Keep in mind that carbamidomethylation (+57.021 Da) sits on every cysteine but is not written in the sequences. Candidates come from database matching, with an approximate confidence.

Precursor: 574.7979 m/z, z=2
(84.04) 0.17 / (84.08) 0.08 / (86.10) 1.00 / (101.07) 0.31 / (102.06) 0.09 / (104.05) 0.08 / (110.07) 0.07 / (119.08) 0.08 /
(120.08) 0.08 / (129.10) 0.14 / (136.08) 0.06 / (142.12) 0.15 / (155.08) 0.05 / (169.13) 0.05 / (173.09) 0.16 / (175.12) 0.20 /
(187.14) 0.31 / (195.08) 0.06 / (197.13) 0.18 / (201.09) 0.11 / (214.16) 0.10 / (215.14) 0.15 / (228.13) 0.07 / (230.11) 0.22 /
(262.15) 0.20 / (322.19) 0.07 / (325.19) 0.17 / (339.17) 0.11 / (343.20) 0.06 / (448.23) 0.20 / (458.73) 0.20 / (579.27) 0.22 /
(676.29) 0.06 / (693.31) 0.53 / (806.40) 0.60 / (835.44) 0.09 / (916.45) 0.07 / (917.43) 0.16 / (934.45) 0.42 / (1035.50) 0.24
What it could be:
  ITQLNMWSR (very high)
Modified residues: none
Calculated monoisotopic mass: 1147.5808 Da
Error: +0.4 ppm
Explained intensity: 79%
Cleavages seen: 8 of 8
Order not fixed by the main ion series: none
Identified fragments: 84.04 (immonium Q-NH3), 86.10 (immonium L/I), 101.07 (immonium Q), 104.05 (immonium M), 175.12 (y1+), 187.14 (a2+), 197.13 (b2-H2O+), 215.14 (b2+), 228.13 (internal LN), 230.11 (internal TQ), 262.15 (y2+), 325.19 (b3-H2O+), 343.20 (b3+), 448.23 (y3+), 458.73 (y7-H2O++), 579.27 (y4+), 676.29 (y5-NH3+), 693.31 (y5+), 806.40 (y6+), 916.45 (y7-H2O+), 917.43 (y7-NH3+), 934.45 (y7+), 1035.50 (y8+)

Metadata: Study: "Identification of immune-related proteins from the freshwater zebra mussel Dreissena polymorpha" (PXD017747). Sample source (organism): Dreissena polymorpha. Proteins were cut into peptides with trypsin. MS/MS acquired on Q Exactive HF.